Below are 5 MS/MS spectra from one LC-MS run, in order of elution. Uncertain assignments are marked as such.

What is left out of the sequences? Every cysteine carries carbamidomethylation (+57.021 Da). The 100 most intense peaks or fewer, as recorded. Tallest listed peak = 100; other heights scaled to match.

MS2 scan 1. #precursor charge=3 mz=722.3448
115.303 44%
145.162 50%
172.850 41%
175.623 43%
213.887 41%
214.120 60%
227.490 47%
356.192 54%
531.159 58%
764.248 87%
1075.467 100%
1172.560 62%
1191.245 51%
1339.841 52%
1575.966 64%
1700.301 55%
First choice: AAAAAAPAGGPAAAAPSGENEAESR, 60%
Matched peaks: 1075.467 y10; 214.120 b3; 356.192 b5

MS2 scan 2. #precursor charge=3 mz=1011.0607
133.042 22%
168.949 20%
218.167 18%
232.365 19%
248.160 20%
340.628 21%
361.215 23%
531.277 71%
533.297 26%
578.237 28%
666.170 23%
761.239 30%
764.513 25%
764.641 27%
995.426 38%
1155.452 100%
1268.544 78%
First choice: DKEDDGGEDDDANCNLICGDEYGPETK, 60%
Matched peaks: 1155.452 y10; 1268.544 y11; 531.277 y5; 995.426 y9; 578.237 y10++; 133.042 Imm-C(cam); 248.160 y2

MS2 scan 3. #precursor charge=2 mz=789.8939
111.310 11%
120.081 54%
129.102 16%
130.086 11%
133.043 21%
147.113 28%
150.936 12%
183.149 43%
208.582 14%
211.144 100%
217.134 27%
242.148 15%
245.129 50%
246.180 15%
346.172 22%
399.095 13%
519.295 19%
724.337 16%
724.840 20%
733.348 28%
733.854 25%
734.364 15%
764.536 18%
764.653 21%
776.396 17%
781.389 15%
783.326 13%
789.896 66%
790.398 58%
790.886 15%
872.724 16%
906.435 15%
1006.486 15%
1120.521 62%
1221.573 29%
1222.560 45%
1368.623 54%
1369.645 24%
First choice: LPFTNTEQECLVK, 99%
Precursor mass error: -1.7 ppm | Taxon: Mus musculus
Matched peaks: 211.144 b2; 789.896 p++; 1120.521 y9; 790.398 p++ iso1; 120.081 Imm-F; 245.129 int PF; 183.149 a2; 1221.573 y10; 733.348 y12++; 147.113 y1; 217.134 int PF-CO; 733.854 y12++ iso1; 346.172 int PFT; 133.043 Imm-C(cam); 724.840 y12-NH3++; 519.295 y4; 776.396 y6; 129.102 y1-H2O; 246.180 y2; 1006.486 y8; 130.086 y1-NH3

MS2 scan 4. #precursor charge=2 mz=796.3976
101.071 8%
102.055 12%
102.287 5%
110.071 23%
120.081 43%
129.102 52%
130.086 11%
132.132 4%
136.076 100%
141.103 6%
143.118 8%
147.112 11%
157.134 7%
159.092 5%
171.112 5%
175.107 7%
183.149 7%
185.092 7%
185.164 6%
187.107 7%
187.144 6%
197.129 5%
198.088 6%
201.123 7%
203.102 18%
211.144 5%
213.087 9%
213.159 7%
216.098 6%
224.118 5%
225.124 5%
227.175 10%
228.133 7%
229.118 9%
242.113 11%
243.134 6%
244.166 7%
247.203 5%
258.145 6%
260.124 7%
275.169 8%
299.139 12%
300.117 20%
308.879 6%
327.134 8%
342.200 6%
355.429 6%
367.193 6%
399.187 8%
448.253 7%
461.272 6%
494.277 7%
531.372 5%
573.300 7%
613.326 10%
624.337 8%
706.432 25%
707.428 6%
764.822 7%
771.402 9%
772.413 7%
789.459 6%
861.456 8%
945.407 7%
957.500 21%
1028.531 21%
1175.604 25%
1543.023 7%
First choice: ETSVFASVFYSVQK, 90%
Precursor mass error: -7.7 ppm | Taxon: Mus musculus
Matched peaks: 136.076 Imm-Y; 129.102 y1-H2O; 120.081 Imm-F; 1175.604 y10; 957.500 y8; 1028.531 y9; 300.117 b3-H2O; 203.102 a2; 102.055 a1; 130.086 y1-NH3; 147.112 y1; 771.402 y6; 213.087 b2-H2O; 101.071 Imm-Q; 399.187 b4-H2O; 275.169 y2; 624.337 y5; 228.133 int VQ; 187.107 int SV; 258.145 y2-NH3; 461.272 y4

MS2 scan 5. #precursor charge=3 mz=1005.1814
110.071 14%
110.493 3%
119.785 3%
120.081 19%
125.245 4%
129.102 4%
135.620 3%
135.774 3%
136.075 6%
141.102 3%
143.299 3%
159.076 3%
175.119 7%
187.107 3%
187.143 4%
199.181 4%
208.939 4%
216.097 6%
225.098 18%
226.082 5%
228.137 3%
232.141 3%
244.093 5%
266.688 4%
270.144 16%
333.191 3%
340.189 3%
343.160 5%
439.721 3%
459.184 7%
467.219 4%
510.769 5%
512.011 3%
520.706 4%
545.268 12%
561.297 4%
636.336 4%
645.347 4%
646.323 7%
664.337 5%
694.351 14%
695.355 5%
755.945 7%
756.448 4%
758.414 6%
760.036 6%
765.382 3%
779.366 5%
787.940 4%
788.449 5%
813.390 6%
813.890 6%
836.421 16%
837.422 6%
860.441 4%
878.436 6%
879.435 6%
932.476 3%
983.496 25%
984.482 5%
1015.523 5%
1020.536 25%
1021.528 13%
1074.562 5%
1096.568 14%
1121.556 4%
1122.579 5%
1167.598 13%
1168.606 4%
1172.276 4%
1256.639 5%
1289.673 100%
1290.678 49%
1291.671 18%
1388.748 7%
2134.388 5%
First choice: SHIENIAAFLASQNEVPATPLEELTYR, 99%
Precursor mass error: +1.0 ppm | Taxon: Mus musculus
Matched peaks: 1289.673 y11; 1290.678 y11 iso1; 983.496 b9; 1020.536 y8; 120.081 Imm-F; 1291.671 y11 iso2; 225.098 b2; 836.421 b8; 270.144 int PAT; 694.351 b6; 110.071 Imm-H; 1096.568 b10; 1167.598 b11; 459.184 int SQNE; 1388.748 y12; 175.119 y1; 837.422 b8 iso1; 813.890 b15++ iso1; 813.390 b15++; 136.075 Imm-Y; 216.097 int SQ; 510.769 y8++; 244.093 int EN; 343.160 int NEV; 664.337 y5-NH3; 226.082 int EN-H2O; 695.355 b6 iso1; 561.297 y9++; 1168.606 b11 iso1; 636.336 y11-H2O++; 467.219 b4; 645.347 y11++; 765.382 b7; 340.189 int PLE; 159.076 int AS

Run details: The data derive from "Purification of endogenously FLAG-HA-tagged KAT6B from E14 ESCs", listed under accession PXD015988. The sample was sourced from Mus musculus. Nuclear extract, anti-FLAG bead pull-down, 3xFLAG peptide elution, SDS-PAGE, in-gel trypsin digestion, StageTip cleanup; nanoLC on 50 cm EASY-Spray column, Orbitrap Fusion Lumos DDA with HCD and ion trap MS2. Conditions of this sample: strain: E14 embryonic stem cells; material: nuclear extract; genotype: endogenous N-terminal FLAG-HA-tagged Kat6b; treatment: FLAG affinity purification, bait KAT6B; extract: anti-FLAG pull-down eluate, in-gel trypsin digest. Protease: trypsin. Which instrument and fragmentation? Orbitrap Fusion Lumos and HCD.